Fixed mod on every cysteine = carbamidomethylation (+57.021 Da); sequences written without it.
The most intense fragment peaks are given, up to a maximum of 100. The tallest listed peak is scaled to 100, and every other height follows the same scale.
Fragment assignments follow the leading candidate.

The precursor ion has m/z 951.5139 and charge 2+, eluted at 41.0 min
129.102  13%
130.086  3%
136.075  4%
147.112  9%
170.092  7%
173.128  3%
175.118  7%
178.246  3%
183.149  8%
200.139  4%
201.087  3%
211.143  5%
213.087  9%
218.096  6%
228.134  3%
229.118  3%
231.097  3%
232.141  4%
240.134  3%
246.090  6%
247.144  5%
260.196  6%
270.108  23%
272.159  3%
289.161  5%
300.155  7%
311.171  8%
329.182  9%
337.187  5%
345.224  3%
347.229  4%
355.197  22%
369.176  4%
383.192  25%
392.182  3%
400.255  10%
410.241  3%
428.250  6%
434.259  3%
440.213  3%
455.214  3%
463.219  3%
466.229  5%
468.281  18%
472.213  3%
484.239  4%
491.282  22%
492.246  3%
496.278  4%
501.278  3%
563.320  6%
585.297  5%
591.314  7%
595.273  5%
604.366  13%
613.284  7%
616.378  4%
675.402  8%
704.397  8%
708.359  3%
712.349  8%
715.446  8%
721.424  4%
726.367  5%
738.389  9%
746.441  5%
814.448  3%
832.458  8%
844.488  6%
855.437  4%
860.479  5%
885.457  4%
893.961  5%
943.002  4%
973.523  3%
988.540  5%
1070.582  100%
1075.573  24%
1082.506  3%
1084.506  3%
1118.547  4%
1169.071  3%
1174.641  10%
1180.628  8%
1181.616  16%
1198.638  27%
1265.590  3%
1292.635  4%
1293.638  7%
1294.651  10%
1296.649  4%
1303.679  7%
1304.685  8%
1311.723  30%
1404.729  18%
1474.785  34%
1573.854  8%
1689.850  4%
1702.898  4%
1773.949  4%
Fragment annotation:
- y1, 175.118
- y2, 232.141
- y3, 345.224
- y6, 616.378
- y7, 715.446
- y8, 844.488
- y9, 973.523
- y10, 1070.582
- y11, 1198.638
- y12, 1311.723
- y13, 1474.785
- y14, 1573.854
- y15, 1702.898
- y16, 1773.949
- b2, 200.139
- b3, 329.182
- b4, 428.250
- b5, 591.314
- b6, 704.397
- b7, 832.458
- y11-18, 1180.628
- y11-17, 1181.616
- b3-18, 311.171
- b4-18, 410.241
- b7-18, 814.448
- b10-18^2+, 585.297
- a4, 400.255
- a5, 563.320
- parent-17^2+, 943.002
- int AE, 201.087
- int EV, 229.118
- int SLA, 272.159
- int AEV, 300.155
- int EVY, 392.182
- int PEEV, 455.214
- int AEVY, 463.219
- immonium Y, 136.075
Candidate sequences:
* KAEVYLQPEEVSLAIGR, 90%
Modifications: none | Calculated monoisotopic mass: 1901.0258 Da | Error: -6.6 ppm | Intensity explained: 46% | Species: Prevotella intermedia | Measured neutral mass: 1901.013 Da | Order not shown by the fragments: S12-A14
Another precursor seems to contribute: IPDGITEVSQNAAIGSSIK (2+), giving y1 147.112, b2 211.143, y2 260.196, y3 347.229, b4 383.192, y4 434.259, y5 491.282, b5 496.278, y6 604.366, y7 675.402, b7 726.367, y8 746.441, y9 860.479, y10 988.540, y11 1075.573, y12 1174.641, b13 1296.649, y13 1303.679, y14 1404.729

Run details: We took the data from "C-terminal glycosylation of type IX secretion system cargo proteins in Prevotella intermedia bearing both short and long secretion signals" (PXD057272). Taxonomy: Prevotella intermedia ATCC 25611 = DSM 20706. Sample conditions: strain: ATCC 25611; medium: brain-heart infusion and tryptic soy broth with hemin, vitamin K and cysteine; time: 24 h growth. Protein cleavage by trypsin. The data come from Orbitrap Fusion Lumos.